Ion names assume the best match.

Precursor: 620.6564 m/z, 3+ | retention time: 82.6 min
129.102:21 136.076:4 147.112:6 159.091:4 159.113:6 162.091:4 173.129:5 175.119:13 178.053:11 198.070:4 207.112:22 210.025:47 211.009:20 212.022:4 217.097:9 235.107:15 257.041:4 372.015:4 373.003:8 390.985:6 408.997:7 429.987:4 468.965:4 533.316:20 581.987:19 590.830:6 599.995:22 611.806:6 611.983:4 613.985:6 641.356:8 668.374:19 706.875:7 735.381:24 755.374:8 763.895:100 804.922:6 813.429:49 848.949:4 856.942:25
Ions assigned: {"175.119": "y(1)", "533.316": "y(9)^2+", "590.830": "y(10)^2+", "641.356": "y(11)^2+", "706.875": "y(12)^2+", "735.381": "y(13)^2+", "763.895": "y(14)^2+", "813.429": "y(15)^2+", "856.942": "y(16)^2+", "235.107": "b(2)", "804.922": "y(15)-NH3^2+", "217.097": "b(2)-H2O", "207.112": "a(2)"}
Best candidate: FSVGGMTDVAEIKGHRR 99%
Mods: none
Molecular formula: C79H130N26O24S
Calculated mass: 1858.9472 Da
Precursor mass error: +0.1 ppm
Matched intensity: 54%
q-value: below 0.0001
Neutral mass: 1858.947 Da

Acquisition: The study covers Homo sapiens and Mus musculus. Peptides were produced with trypsin as the protease. Analysis was carried out on Q Exactive.